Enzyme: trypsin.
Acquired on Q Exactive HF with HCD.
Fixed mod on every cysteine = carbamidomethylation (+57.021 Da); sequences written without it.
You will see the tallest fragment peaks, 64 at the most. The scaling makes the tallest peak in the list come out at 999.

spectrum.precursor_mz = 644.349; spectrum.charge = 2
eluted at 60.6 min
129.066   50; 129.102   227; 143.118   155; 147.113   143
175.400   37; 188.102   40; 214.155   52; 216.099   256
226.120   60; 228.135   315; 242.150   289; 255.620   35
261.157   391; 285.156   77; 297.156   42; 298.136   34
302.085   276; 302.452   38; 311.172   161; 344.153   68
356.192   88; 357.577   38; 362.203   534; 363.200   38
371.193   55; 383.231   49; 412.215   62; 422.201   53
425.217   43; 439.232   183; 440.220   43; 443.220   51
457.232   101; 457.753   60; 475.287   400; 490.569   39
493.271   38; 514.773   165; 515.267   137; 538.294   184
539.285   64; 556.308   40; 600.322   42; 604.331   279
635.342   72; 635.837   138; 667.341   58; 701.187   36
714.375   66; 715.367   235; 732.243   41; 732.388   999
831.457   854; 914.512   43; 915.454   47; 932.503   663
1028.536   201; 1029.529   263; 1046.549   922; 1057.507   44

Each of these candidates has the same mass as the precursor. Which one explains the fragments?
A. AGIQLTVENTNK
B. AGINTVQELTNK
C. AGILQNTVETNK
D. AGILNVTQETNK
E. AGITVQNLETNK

B (AGINTVQELTNK).

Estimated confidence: high
Peak assignments:
b2 129.066
y1-18 129.102
y1 147.113
internal-NT-28 188.102
a3 214.155
internal-NT 216.099
internal-IN 228.135
b3 242.150
y2 261.157
internal-GIN 285.156
b4 356.192
y3 362.203
internal-QEL 371.193
b5-18 439.232
y8-18^2 457.753
y4 475.287
y9-18^2 514.773
y9-17^2 515.267
b6-18 538.294
b6-17 539.285
b6 556.308
y11-17^2 600.322
y5 604.331
p-18^2 635.342
p-17^2 635.837
b7-17 667.341
y6-18 714.375
y6-17 715.367
y6 732.388
y7 831.457
y8 932.503
y9-18 1028.536
y9-17 1029.529
y9 1046.549